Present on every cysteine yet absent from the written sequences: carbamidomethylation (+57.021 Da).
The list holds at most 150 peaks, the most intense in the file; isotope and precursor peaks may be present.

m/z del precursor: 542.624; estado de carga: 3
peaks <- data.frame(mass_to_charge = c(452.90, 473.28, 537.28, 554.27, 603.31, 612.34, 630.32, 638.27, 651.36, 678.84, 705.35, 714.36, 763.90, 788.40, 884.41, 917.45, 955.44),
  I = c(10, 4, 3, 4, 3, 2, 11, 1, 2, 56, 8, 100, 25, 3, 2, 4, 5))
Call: VVAPWREWEIQGR (prob. 0.99)
Modifications: none; Formula: C75H112N22O19; Share of listed intensity explained: 90%; Neutral mass: 1624.850 Da; Residues whose order the peaks leave open: W8-E9, I10-R13
Peak identities: 473.28 (y4); 788.40 (y6 +WE); 917.45 (y7 +E); 537.28 (y8²⁺ +R); 630.32 (y9²⁺ +W); 678.84 (y10²⁺ +P); 452.90 (y10³⁺); 714.36 (y11²⁺ +A); 763.90 (y12²⁺ +V); 884.41 (internal-PWREWE)

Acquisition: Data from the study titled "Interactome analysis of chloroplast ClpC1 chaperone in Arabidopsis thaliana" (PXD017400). This sample is of Arabidopsis thaliana origin. Experimental condition: material: rosette leaf, StrepTactin affinity eluate. The sample was digested using trypsin. Note that the instrument was Q Exactive.